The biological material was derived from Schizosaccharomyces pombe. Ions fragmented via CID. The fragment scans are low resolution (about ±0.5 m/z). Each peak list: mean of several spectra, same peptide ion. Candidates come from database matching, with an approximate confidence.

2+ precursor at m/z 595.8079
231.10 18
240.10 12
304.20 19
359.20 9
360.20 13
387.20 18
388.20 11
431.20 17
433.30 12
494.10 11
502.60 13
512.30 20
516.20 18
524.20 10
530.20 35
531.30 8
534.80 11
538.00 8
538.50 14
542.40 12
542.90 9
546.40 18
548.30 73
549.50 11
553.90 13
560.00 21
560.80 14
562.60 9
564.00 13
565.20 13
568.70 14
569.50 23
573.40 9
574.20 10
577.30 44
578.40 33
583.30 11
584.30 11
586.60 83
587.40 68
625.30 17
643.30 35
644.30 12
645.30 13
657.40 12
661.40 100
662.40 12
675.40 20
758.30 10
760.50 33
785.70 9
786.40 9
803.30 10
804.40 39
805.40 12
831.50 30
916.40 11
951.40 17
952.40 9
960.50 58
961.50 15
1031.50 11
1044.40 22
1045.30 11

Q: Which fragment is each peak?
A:
548.30: y4
661.40: y5 +L
760.50: y6 +V
831.50: y7 +A
960.50: y8 +E
231.10: b2 +TE
360.20: b3 +E
431.20: b4 +A
643.30: b6 +VL
803.30: b7 +C[Carbamidomethyl]
916.40: b8 +I
512.30: b5-H2O
625.30: b6-H2O
530.20: b5 or y4-H2O
586.60: p-H2O++
644.30: b6 M+1
662.40: y5 M+1
961.50: y8 M+1

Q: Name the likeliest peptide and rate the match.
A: TEEAVLC[Carbamidomethyl]IQK (secure, 99%)

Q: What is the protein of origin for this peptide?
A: Transmembrane GTPase fzo1 (fzo1, Q9USY7), residues 530 to 539.